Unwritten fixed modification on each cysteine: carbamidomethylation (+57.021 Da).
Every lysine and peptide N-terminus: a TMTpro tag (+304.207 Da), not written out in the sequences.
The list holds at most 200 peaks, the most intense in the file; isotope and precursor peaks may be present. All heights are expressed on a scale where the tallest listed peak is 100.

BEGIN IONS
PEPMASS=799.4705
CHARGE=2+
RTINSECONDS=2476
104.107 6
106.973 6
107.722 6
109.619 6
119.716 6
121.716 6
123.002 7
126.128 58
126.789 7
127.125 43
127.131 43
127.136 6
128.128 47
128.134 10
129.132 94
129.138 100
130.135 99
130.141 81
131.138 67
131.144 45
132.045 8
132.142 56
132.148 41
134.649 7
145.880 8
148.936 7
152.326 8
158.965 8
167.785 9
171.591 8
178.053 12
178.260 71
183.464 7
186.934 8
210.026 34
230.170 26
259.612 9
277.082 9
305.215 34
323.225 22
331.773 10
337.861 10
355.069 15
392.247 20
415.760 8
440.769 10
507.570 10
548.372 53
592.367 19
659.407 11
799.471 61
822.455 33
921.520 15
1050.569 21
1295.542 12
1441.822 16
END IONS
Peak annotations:
reporter ion: 129.138
reporter ion: 130.135
reporter ion: 129.132
reporter ion: 130.141
reporter ion: 131.138
parent²⁺: 799.471
reporter ion: 126.128
reporter ion: 132.142
y2: 548.372
reporter ion: 128.128
reporter ion: 131.144
reporter ion: 127.131
reporter ion: 127.125
reporter ion: 132.148
whole tag: 305.215
b5: 822.455
b7: 1050.569
b1: 392.247
b3: 592.367
b6: 921.520
y3-H2O: 659.407
reporter ion: 128.134
reporter ion: 127.136
Sequences that fit:
1. SLSTEVEPK [very strong]
Formula: C58[13C]14H122N12[15N]4O23
Precursor mass error: +2.8 ppm
Cleavages seen: 5 of 8
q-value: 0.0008
Protein: Testis-expressed protein 2 (Tex2, Q6ZPJ0)
Position in protein: 193-201
Species: Mus musculus
Neutral mass: 1596.926 Da

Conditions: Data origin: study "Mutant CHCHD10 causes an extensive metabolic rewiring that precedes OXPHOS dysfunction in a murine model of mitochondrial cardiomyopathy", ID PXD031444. The sample originates from Mus musculus. Recorded for this sample: material: heart. Enzyme: trypsin. MS instrument: Orbitrap Fusion Lumos | fragmentation: HCD.